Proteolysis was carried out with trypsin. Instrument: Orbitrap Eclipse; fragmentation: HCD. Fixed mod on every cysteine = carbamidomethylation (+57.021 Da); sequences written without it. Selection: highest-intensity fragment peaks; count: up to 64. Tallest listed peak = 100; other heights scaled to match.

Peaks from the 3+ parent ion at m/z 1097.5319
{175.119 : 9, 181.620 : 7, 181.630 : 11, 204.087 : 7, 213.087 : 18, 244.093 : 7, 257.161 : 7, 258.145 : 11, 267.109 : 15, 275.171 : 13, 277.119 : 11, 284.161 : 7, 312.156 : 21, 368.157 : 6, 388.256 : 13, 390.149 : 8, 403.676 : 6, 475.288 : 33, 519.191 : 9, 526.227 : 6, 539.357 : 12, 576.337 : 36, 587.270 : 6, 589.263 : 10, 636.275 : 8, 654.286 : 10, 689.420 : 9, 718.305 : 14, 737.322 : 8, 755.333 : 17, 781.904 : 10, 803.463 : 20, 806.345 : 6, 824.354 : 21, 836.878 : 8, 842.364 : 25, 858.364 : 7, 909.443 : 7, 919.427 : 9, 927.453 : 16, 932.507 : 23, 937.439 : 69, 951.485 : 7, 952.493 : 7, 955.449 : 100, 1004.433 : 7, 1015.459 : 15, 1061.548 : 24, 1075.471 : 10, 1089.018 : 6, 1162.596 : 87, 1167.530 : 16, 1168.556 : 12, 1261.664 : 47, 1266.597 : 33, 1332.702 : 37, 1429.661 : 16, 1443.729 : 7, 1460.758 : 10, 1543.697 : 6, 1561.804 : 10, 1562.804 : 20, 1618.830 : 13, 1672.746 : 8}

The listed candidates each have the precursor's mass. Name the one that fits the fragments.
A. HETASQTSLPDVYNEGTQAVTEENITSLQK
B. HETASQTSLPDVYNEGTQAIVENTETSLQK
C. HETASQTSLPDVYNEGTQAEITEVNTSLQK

It's A: HETASQTSLPDVYNEGTQAVTEENITSLQK. Matching the b and y ions to the spectrum gives 28 for A, 24 for B and 24 for C.

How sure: very high
Matched peaks:
955.449	b9
1162.596	y10
937.439	b9-H2O
1261.664	y11
1332.702	y12
576.337	y5
475.288	y4
1266.597	b12
842.364	b8
1061.548	y9
932.507	y8
824.354	b8-H2O
312.156	PDV internal
803.463	y7
213.087	PD internal
755.333	b7
927.453	a9
1429.661	b13
1167.530	b11
1015.459	b19²⁺
267.109	b2
718.305	PDVYNE internal
275.171	y2
388.256	y3
1618.830	y15
258.145	y2-NH3
1460.758	y13
589.263	PDVYN internal
654.286	b6
1561.804	y14
689.420	y6
737.322	b7-H2O
1672.746	b15
836.878	b15²⁺
636.275	b6-H2O
244.093	NE internal
257.161	y2-H2O
1443.729	y13-NH3
1543.697	b14
526.227	b5
368.157	b3